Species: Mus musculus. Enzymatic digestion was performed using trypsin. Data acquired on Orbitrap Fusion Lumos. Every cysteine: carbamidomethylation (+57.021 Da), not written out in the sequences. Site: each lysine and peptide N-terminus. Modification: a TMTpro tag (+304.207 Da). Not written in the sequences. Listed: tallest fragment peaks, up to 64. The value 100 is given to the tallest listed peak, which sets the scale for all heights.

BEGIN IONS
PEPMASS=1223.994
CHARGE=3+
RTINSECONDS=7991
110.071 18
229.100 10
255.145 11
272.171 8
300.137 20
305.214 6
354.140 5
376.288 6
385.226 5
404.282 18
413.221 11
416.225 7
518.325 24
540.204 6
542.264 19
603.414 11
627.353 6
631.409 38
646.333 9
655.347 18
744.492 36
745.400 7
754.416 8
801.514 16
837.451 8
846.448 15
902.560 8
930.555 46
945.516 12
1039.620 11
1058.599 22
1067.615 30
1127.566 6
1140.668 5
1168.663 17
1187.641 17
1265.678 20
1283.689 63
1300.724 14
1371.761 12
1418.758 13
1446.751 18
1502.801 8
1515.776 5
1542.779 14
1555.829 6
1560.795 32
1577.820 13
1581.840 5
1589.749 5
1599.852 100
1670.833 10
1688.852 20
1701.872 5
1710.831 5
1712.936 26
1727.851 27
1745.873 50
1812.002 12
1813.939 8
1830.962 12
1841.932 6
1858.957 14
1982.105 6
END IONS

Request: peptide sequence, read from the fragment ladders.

Converting the precursor at m/z 1223.994 (3+) to neutral mass gives 3668.960 Da.

From the C-terminus, the y series, with water plus one proton (19.018) as its origin:
y2 272.171: +253.153 = possibly P + R
y4 416.225: +144.054 = possibly G + S
y6 646.333: +230.108 = possibly E + T, or M + V
y7 745.400: +99.067 = V
y8 846.448: +101.048 = T
y9 945.516: +99.068 = V
y10 1058.599: +113.083 = L/I
y11 1187.641: +129.042 = E
y12 1300.724: +113.083 = L/I
y13 1371.761: +71.037 = A
y14 1502.801: +131.040 = M
y15 1599.852: +97.051 = P
y16 1712.936: +113.084 = L/I
y17 1812.002: +99.066 = V
y19 1982.105: +170.103 = possibly A + V, or G + L/I
Last y -> MH+ (whole peptide): 1687.86 = a gap, left open

Stepping through the b ions from the N-terminus, beginning from a proton (1.007):
b1 404.282: +403.275 = V with the terminal +304.21
b2 518.325: +114.043 = N
b3 631.409: +113.084 = L/I
b4 744.492: +113.083 = L/I
b5 801.514: +57.022 = G
b6 930.555: +129.041 = E
b7 1067.615: +137.060 = H
b8 1168.663: +101.048 = T
b9 1283.689: +115.026 = D
b10 1446.751: +163.062 = Y
b11 1560.795: +114.044 = N
b12 1688.852: +128.057 = Q
b13 1745.873: +57.021 = G
b14 1858.957: +113.084 = L/I

That gives VNLLGEHTDYNQGLVLPMALELVTV[gap 230.108][gap 144.054][gap 253.153]; these steps do not settle the rest. Mass does not tell L from I, so L stands for either.

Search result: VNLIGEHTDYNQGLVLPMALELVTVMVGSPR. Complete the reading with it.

MV accounts for the 230.108 gap (calc. 230.109).
GS accounts for the 144.054 gap (calc. 144.053).
PR accounts for the 253.153 gap (calc. 253.154).
Whole peptide: calculated 3668.959 Da, measured 3668.960.

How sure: firm, 99%
Peak identities: 272.171 [y2], 416.225 [y4], 646.333 [y6], 745.400 [y7], 846.448 [y8], 945.516 [y9], 1058.599 [y10], 1187.641 [y11], 1300.724 [y12], 1371.761 [y13], 1502.801 [y14], 1599.852 [y15], 1712.936 [y16], 1812.002 [y17], 1982.105 [y19], 404.282 [b1], 518.325 [b2], 631.409 [b3], 744.492 [b4], 801.514 [b5], 930.555 [b6], 1067.615 [b7], 1168.663 [b8], 1283.689 [b9], 1446.751 [b10], 1560.795 [b11], 1688.852 [b12], 1745.873 [b13], 1858.957 [b14], 255.145 [y2-NH3], 1581.840 [y15-H2O], 1265.678 [b9-H2O], 1542.779 [b11-H2O], 1670.833 [b12-H2O], 1727.851 [b13-H2O], 1841.932 [b14-NH3], 376.288 [a1], 603.414 [a3], 902.560 [a6], 1039.620 [a7], 1140.668 [a8], 1418.758 [a10], 1830.962 [a14], 229.100 [internal PM], 300.137 [internal PMA], 354.140 [internal HTD], 413.221 [internal LPMA], 542.264 [internal PMALE], 655.347 [internal PMALEL], 110.071 [imm. H], 305.214 [intact tag]